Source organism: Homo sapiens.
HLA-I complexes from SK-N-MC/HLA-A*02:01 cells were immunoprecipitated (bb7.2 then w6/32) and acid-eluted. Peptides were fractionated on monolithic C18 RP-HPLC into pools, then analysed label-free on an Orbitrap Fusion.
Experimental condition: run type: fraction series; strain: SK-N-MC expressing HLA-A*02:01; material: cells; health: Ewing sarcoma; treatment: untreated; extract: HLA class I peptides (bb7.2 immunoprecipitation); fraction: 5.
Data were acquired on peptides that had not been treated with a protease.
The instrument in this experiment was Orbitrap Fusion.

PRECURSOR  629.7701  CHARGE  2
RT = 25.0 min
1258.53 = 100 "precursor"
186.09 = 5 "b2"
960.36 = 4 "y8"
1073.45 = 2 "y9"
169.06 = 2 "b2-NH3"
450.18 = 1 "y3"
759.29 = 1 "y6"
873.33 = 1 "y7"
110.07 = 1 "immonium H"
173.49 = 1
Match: GQLSNGDHHFM(+15.99) (prob. 99%)
PTMs: oxidation on M11
Molecular formula: C52H75N17O18S
Share of listed intensity explained: 99%
Backbone bonds with an ion: 5 of 10